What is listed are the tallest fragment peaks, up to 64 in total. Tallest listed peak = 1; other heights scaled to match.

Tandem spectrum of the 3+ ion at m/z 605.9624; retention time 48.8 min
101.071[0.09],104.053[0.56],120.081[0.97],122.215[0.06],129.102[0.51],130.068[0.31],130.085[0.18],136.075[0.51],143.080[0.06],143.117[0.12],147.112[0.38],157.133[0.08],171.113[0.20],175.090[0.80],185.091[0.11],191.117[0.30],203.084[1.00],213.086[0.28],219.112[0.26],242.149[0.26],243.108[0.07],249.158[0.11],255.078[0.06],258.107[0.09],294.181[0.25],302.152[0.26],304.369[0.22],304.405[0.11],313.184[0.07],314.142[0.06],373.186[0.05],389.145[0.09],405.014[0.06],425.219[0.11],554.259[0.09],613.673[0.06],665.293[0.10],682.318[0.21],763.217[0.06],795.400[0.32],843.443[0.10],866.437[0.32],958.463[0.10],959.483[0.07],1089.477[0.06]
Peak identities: 147.112 is y1; 294.181 is y2; 425.219 is y3; 554.259 is y4; 682.318 is y5; 795.400 is y6; 866.437 is y7; 203.084 is b2; 302.152 is b3; 373.186 is b4; 129.102 is y1-18; 130.085 is y1-17; 665.293 is y5-17; 175.090 is a2; 143.117 is AV-28 internal; 171.113 is AV internal; 191.117 is AF-28 internal; 219.112 is AF internal; 242.149 is IQ internal; 243.108 is AGN internal; 258.107 is QE internal; 313.184 is AIQ internal; 389.145 is QEM internal; 101.071 is immonium Q; 104.053 is immonium M; 120.081 is immonium F
Candidate sequences:
* MAVAFAGNSTAIQEMFK, 99%
Mods: none
Elemental formula: C80H126N20O24S2
Mass error: -2.3 ppm
Intensity explained: 76%
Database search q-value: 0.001

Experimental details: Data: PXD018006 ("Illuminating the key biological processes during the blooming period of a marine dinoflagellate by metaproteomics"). The sample under study is from Prorocentrum donghaiense. Sample details: material: cells (field phytoplankton); setting: coastal sea, dinoflagellate bloom area; extract: tryptic peptides, high-pH reversed-phase fraction. The peptides result from digestion with trypsin. Acquired on Q Exactive HF with HCD.